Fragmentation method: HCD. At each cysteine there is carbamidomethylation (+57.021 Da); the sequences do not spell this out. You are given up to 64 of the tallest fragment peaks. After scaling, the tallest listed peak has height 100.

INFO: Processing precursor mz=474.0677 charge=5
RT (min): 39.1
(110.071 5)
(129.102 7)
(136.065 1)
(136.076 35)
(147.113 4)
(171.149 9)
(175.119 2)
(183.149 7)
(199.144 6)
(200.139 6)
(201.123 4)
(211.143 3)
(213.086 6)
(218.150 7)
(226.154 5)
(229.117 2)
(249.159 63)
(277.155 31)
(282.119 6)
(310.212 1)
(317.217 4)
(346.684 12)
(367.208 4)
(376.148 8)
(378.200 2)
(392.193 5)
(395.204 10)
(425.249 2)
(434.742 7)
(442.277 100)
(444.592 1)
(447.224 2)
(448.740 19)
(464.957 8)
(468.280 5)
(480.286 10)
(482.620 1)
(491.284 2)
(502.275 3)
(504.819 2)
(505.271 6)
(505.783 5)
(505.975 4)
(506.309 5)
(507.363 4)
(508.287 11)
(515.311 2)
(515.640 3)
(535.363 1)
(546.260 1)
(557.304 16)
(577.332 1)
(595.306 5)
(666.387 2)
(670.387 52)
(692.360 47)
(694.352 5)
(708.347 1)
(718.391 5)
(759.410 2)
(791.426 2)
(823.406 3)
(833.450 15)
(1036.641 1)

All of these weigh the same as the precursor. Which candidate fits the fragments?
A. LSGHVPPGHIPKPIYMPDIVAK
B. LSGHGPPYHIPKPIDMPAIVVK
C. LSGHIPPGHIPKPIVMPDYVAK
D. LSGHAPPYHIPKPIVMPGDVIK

LSGHIPPGHIPKPIVMPDYVAK (C). Matching b and y ions: 5 for A, 3 for B, 16 for C and 6 for D.

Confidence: high
Annotation: 670.39 = y12-18^2+, 692.36 = y6, 136.08 = immonium Y, 448.74 = b9^2+, 346.68 = y6^2+, 508.29 = b5, 480.29 = y4, 395.20 = b4, 376.15 = int PDY, 218.15 = y2, 129.10 = y1-18, 282.12 = int SGH, 200.14 = y2-18, 110.07 = immonium H, 595.31 = y5, 317.22 = y3, 367.21 = a4, 147.11 = y1, 201.12 = b2, 502.28 = int PPGHI, 823.41 = y7, 666.39 = b13^2+, 759.41 = b8, 515.31 = b15^3+, 535.36 = int PKPIV, 310.21 = int PIV, 444.59 = b13^3+